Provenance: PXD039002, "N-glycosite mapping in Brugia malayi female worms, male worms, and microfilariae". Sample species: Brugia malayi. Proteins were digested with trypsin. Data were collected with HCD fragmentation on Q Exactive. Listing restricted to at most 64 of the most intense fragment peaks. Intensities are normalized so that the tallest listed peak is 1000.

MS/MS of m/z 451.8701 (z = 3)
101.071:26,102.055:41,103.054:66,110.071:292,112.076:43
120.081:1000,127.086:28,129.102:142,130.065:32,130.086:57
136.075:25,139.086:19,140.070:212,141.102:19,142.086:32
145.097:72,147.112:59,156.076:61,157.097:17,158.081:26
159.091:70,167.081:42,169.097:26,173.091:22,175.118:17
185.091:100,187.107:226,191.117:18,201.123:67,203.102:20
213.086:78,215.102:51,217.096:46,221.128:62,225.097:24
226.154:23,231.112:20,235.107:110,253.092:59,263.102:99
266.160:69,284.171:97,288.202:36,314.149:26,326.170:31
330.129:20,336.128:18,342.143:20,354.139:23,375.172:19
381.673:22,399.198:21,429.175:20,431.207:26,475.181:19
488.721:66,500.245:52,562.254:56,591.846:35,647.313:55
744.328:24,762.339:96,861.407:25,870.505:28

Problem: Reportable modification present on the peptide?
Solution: No modification to report.

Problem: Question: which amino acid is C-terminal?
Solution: Lysine (K).

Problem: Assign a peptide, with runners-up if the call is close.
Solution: ETFDVDFTDHK
Probability: 0.99
Next best: none

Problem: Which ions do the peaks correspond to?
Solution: 147.112 is y1 +K, 284.171 is y2 +H, 399.198 is y3 +D, 500.245 is y4 +T, 647.313 is y5 +F, 762.339 is y6 +D, 381.673 is y6 2+, 861.407 is y7 +V, 431.207 is y7 2+, 488.721 is y8 2+ +D, 562.254 is y9 2+ +F, 375.172 is y9 3+, 129.102 is y1-H2O, 130.086 is y1-NH3, 266.160 is y2-H2O, 744.328 is y6-H2O, 213.086 is b2-H2O, 475.181 is b4-H2O, 102.055 is a1, 203.102 is a2, 187.107 is int DV-CO, 215.102 is int DV, 225.097 is int DH-CO, 235.107 is int FD-CO, 253.092 is int DH, 263.102 is int FD, 330.129 is int DVD, 336.128 is int TDH-H2O, 354.139 is int TDH, 110.071 is imm. H, 120.081 is imm. F